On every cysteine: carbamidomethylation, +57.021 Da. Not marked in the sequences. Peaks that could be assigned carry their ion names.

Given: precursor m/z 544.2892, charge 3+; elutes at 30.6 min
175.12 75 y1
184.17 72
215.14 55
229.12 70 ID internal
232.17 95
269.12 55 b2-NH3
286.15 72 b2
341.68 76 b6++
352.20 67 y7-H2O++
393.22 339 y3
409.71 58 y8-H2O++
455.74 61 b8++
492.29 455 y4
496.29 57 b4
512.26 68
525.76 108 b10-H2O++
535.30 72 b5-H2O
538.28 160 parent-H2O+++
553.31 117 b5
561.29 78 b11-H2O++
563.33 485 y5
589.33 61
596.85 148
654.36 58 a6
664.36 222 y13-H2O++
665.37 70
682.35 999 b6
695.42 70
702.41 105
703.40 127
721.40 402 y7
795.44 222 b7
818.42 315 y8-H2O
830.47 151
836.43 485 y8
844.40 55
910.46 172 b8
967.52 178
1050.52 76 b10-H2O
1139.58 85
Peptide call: ERPLGEIDGTAVFAR
Chance of being right: 0.99
Competing matches: none in contention
PTMs: none
Calculated monoisotopic mass: 1629.8475 Da
Precursor mass error: -1.0 ppm
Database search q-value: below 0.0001
Organism: Ferrimicrobium acidiphilum
Observed mass: 1629.846 Da

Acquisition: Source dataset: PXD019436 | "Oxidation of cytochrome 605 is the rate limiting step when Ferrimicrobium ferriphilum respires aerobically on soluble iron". Sample from Ferrimicrobium acidiphilum DSM 19497. Experimental condition: strain: DSM 19497; material: cells. The digestion used trypsin. Fragmentation: HCD; instrument: Orbitrap Fusion.